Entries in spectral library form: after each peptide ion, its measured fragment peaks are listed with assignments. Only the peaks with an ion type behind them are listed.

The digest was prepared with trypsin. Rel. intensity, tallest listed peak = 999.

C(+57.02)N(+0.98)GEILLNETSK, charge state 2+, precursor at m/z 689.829
129.102 [589] = y1-H2O
130.086 [159] = y1-NH3
133.043 [440] = a1
147.113 [266] = y1
187.071 [132] = int. GE
234.145 [216] = y2
302.098 [166] = int. N(+0.98)GE
316.058 [205] = b3-NH3
333.086 [158] = b3
335.193 [302] = y3
444.116 [218] = b4-H2O
445.102 [268] = b4-NH3
462.129 [330] = b4
464.234 [155] = y4
547.218 [209] = a5
575.213 [140] = b5
578.277 [567] = y5
680.821 [160] = prec-H2O 2+
804.445 [999] = y7
917.530 [547] = y8
1046.573 [159] = y9
1103.591 [183] = y10
1218.621 [253] = y11
Confidence: 99%

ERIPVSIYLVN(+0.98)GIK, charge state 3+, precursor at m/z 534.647
129.102 [542] = y1-H2O
130.086 [192] = y1-NH3
136.075 [999] = imm Y
143.118 [130] = int. GI-CO
147.112 [388] = y1
169.133 [115] = int. PV-CO
171.113 [83] = int. GI
173.128 [823] = int. SI-CO
197.128 [100] = int. PV
201.123 [164] = int. SI
249.159 [233] = int. IY-CO
277.154 [147] = int. IY
317.217 [275] = y3
399.234 [222] = b3
432.244 [482] = y4
531.312 [394] = y5
567.362 [95] = a5
595.354 [204] = b5
644.396 [322] = y6
654.393 [101] = a6
664.375 [446] = b6-H2O
682.386 [537] = b6
767.474 [258] = a7
795.470 [343] = b7
807.459 [375] = y7
958.531 [109] = b8
Confidence: 99%